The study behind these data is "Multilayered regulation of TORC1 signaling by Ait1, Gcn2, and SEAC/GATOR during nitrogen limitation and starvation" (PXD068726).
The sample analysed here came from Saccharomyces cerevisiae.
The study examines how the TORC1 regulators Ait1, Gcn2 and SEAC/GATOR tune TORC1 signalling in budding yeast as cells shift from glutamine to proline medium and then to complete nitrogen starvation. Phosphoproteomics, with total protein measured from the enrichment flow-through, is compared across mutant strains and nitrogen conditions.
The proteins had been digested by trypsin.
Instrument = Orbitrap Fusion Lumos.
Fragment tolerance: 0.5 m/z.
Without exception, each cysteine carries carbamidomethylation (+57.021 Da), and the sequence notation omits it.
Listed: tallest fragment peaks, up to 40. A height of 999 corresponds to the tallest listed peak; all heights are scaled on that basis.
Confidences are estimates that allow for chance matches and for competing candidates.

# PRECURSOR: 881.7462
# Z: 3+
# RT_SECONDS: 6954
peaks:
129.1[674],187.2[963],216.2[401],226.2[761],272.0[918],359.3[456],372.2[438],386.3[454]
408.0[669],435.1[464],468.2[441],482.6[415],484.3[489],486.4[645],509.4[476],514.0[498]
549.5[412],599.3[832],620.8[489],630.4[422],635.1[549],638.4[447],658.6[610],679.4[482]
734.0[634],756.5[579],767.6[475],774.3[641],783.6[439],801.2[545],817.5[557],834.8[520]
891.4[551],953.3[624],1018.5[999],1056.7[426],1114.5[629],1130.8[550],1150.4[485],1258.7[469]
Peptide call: RNS[Phospho]QSANEM[Oxidation]LASQIQDFQNIPR
Probability correct: 0.45
Could also be: RNSQS[Phospho]ANEM[Oxidation]LASQIQDFQNIPR (0.45)
Same sequence; the site is what is uncertain.
Protein: Zinc finger protein LEE1 (LEE1, Q02799)
Species: Saccharomyces cerevisiae
Measured neutral mass: 2642.217 Da
Ion assignments for the first candidate:
ion	m/z
a1	129.1
y2	272.0
b8-H3PO4++	435.1
b4-H3PO4	468.2
b8++	484.3
y6	774.3
b9	1114.5
y10	1258.7